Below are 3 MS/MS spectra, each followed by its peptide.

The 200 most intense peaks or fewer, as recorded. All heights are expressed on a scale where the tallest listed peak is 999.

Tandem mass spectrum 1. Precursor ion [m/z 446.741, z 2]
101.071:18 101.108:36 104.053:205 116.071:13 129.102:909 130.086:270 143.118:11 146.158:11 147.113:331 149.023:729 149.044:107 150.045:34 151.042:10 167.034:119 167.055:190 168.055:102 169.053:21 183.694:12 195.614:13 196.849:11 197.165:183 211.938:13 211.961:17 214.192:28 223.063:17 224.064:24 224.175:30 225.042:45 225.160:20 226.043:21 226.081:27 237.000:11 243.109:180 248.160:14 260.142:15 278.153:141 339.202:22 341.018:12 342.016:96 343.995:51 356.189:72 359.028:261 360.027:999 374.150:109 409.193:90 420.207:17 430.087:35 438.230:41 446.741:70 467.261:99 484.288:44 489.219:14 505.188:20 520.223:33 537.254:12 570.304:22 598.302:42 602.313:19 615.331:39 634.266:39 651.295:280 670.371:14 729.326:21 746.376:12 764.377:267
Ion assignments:
y1 +K	147.113
y2 +M	278.153
y3 +M	409.193
y4 +Q	537.254
y5 +N	651.295
y6 +I	764.377
b4	484.288
b5 +M	615.331
b6 +M	746.376
y1-H2O	129.102
y1-NH3	130.086
y2-H2O	260.142
y4-NH3	520.223
y5-NH3	634.266
b2-H2O	224.175
b2-NH3	225.160
b3-NH3	339.202
b4-NH3	467.261
b5-NH3	598.302
a1	101.108
a2	214.192
precursor-NH3^2	438.230
precursor^2	446.741
internal-NQM	374.150
internal-NQMM	505.188
immonium Q	101.071
immonium M	104.053
Peptide call: KINQMMK, very high, 99%
Bond coverage: 6 of 6
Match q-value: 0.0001
Protein match: UPF0154 protein YneF (yneF, P45708)

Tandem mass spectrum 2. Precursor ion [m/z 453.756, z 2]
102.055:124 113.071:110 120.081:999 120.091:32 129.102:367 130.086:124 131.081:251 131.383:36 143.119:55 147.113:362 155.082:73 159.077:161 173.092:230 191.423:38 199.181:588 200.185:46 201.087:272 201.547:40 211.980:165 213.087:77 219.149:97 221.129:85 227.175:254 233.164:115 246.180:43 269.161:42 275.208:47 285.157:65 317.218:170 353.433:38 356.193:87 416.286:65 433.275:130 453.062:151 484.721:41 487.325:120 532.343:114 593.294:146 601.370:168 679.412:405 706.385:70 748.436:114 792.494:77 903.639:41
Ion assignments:
y1 +K	147.113
y2 +V	246.180
y3 +A	317.218
y4 +V	416.286
y5 +A	487.325
y6 +N	601.370
y7 +F	748.436
b2 +GT	159.077
y1-H2O	129.102
y1-NH3	130.086
a2	131.081
internal-NAV	285.157
internal-NAVA	356.193
immonium F	120.081
Peptide call: GTFNAVAVK, very high, 99%
Bond coverage: 7 of 8
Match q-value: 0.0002
Protein match: Chaperonin GroEL (groEL, P28598)

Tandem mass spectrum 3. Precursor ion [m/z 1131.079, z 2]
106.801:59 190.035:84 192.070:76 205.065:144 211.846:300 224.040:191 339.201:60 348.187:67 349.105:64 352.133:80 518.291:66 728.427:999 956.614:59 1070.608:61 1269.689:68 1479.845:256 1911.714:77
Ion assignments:
y3 +SNK	348.187
y5 +GL	518.291
y7 +PL	728.427
y10 +QTI	1070.608
y14	1479.845
b2 +M[+15.9949]G	205.065
b3 +F	352.133
internal-PIQ	339.201
Peptide call: M[+15.9949]GFEEATPIQAQTIPLGLSNK, high, 90%
Bond coverage: 7 of 20
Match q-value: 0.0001
Protein match: DEAD-box ATP-dependent RNA helicase CshA (cshA, P96614)

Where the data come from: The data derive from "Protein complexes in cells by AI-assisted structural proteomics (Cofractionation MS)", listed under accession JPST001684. Source organism: Bacillus subtilis subsp. subtilis str. 168. The sample was digested using trypsin. The measurements were made on Q Exactive.